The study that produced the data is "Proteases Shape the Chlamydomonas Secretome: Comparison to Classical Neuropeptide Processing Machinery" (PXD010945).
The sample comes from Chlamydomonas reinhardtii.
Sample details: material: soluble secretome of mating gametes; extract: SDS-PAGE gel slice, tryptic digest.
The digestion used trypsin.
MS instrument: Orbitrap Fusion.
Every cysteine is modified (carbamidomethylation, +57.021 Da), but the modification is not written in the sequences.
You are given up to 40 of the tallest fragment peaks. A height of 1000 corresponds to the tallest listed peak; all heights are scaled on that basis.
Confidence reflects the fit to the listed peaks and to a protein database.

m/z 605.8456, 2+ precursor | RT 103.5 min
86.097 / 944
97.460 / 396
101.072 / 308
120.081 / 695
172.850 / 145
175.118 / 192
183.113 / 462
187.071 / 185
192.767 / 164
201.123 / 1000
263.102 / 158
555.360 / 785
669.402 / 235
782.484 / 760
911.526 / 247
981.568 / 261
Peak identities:
175.118: y(1) +R
555.360: y(5)
669.402: y(6) +N
782.484: y(7) +L
911.526: y(8) +E
187.071: b(2) +DA
86.097: imm. L/I
Match: DALELNPGLLR (99%)
Chemical formula: C53H91N15O17
Share of listed intensity explained: 48%
Backbone bonds with an ion: 6 of 10
From protein: type I protein arginine methyltransferase (CHLRE_16g685900v5, A0A2K3CUR3)
Protein positions: 316-326
Measured neutral mass: 1209.677 Da
Residues the ladder does not order: D1-A2, P7-L10